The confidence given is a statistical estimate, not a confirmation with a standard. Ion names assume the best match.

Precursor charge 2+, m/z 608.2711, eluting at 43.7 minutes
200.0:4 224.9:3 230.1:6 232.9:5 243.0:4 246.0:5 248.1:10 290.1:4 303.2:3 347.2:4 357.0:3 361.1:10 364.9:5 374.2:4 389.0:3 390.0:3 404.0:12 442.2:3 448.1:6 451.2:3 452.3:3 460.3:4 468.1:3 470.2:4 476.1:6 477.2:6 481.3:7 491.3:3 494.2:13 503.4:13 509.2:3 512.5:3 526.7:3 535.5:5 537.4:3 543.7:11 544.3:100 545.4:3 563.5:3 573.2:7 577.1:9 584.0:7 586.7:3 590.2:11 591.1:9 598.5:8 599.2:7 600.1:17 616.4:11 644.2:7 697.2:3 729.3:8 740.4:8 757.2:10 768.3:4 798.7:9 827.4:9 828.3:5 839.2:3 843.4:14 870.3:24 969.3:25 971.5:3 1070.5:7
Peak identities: 290.1 -> y2, 361.1 -> y3, 448.1 -> y4, 476.1 -> b5, 544.3 -> y9^2, 577.1 -> y5, 600.1 -> prec-NH3^2, 768.3 -> b7, 827.4 -> y7, 828.3 -> y7+i, 1070.5 -> y9-NH3
Best match: GAPYSYESADR
Probability: 99%
Modifications: none
Intensity explained: 34%
Backbone bonds with an ion: 7 of 10
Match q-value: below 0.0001
Protein match: Apolipoprotein N-acyltransferase (lnt, Q8XBK2)
Location: 322-332
Taxon: Escherichia coli
Precursor neutral mass: 1214.528 Da
Order not fixed by the main ion series: G1-A2, P3-Y4, D10-R11

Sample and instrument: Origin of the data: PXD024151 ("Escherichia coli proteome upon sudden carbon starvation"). Species of origin: Escherichia coli. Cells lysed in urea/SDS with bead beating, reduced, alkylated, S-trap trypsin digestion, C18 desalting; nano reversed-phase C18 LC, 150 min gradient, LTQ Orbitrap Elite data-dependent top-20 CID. Sample details: material: cells. For digestion, trypsin was used. Instrument and fragmentation method: LTQ Orbitrap Elite, CID. Fragment masses are of low resolution, good to about 0.5 m/z.